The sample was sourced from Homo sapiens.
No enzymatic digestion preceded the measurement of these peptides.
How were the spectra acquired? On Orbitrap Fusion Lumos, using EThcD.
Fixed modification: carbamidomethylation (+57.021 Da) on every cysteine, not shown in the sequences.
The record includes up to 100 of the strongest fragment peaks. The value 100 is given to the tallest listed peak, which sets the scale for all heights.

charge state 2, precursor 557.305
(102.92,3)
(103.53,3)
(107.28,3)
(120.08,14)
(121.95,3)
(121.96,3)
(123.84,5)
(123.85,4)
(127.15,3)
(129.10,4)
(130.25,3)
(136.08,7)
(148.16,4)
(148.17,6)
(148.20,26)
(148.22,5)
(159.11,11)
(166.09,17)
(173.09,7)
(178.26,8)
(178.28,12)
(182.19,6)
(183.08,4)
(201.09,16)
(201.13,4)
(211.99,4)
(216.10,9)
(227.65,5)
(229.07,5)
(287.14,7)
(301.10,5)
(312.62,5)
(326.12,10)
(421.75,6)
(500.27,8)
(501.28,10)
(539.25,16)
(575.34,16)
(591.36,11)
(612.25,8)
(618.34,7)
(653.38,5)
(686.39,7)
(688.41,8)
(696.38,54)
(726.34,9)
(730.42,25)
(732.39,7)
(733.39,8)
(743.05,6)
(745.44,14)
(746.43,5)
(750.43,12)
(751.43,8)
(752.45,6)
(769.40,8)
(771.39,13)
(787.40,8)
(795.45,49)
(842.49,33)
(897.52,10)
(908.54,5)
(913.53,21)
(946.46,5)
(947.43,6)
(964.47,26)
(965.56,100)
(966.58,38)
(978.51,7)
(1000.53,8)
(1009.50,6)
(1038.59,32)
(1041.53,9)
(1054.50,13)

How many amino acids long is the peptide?
Length: 11 residues.

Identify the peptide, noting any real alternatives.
{"EAAPGPRVLGF": "99%"}

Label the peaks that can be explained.
imm. F 120.08 | y1 166.09 | a2 173.09 | b2-H2O 183.08 | b2 201.09 | y8 2+ 421.75 | z5 575.34 | y5 591.36 | y6 688.41 | c7 696.38 | z7+H 730.42 | y7 745.44 | c8 795.45 | y8 842.49 | z9 897.52 | c9 908.54 | y9 913.53 | c10 965.56

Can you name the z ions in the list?
z5 and z9.

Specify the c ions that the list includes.
c7, c8, c9 and c10.

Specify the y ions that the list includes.
y1, y5, y6, y7, y8 and y9.